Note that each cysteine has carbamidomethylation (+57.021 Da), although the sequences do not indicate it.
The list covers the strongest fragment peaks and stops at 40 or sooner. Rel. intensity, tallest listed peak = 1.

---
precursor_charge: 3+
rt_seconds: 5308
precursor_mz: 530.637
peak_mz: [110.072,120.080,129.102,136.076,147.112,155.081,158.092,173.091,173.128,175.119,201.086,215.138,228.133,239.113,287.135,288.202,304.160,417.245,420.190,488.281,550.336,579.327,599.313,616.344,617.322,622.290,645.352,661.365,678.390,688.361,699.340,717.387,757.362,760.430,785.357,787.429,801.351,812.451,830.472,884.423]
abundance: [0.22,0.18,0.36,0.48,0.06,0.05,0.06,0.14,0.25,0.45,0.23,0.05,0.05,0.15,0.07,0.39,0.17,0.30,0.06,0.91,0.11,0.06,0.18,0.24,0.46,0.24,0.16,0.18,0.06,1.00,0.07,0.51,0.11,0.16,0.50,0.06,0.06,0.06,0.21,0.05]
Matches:
1. KLYQQVLTQAELR (prob. 99%)
Modifications: none | Explained intensity: 50% | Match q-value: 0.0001 | Precursor neutral mass: 1588.889 Da
Peaks accounted for: y4 (488.28), y6 (717.39), imm. Y (136.08), y1 (175.12), y2 (288.20), y3 (417.25), y5 (616.34), int. AE (201.09), y7 (830.47), y5-NH3 (599.31), b5 (661.37), b6 (760.43), int. AE-CO (173.09), int. YQQ (420.19), y1-NH3 (158.09), int. LT (215.14), int. QV (228.13)

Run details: The digesting enzyme was trypsin. The mass spectrometer was Q Exactive Plus.